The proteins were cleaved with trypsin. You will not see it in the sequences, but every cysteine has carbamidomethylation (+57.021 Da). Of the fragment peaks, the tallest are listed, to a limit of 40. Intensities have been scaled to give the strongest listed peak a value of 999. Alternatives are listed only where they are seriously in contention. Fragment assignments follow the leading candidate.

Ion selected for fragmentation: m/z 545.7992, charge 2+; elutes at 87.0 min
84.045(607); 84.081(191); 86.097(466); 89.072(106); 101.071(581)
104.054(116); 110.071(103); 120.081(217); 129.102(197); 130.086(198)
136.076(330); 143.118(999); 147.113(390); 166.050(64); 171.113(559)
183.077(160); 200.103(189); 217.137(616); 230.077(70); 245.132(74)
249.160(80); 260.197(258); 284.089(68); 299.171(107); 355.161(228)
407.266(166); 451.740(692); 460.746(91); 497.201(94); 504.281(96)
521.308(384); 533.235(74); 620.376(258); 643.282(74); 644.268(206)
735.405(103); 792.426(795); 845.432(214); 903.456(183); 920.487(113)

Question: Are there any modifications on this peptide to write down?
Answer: The answer is no.

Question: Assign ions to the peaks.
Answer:
| m/z | ion |
|---|---|
| 147.113 | y_1 +K |
| 260.197 | y_2 +L |
| 407.266 | y_3 +F |
| 521.308 | y_4 +N |
| 620.376 | y_5 +V |
| 735.405 | y_6 +D |
| 792.426 | y_7 +G |
| 920.487 | y_8 +Q |
| 460.746 | y_8^2 |
| 171.113 | b_2 +VA |
| 299.171 | b_3 +Q |
| 129.102 | y_1-18 |
| 130.086 | y_1-17 |
| 504.281 | y_4-17 |
| 903.456 | y_8-17 |
| 451.740 | y_8-18^2 |
| 143.118 | a_2 |
| 200.103 | internal AQ |
| 84.045 | Q-17 immonium |
| 84.081 | K-17 immonium |
| 86.097 | L/I immonium |
| 101.071 | Q immonium |
| 120.081 | F immonium |

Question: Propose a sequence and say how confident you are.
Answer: VAQGDVNFLK
Certainty: confident, 99%
Other contenders: n/a

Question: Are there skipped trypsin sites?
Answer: It has none.

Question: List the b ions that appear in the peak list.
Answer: b2 and b3.

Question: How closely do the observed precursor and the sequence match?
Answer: Calculation gives m/z 545.7982, hence an error of +1.8 ppm.

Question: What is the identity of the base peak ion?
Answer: That's a_2 at m/z 143.118, in other words the first 2 residues (VA), charge 1+, minus CO.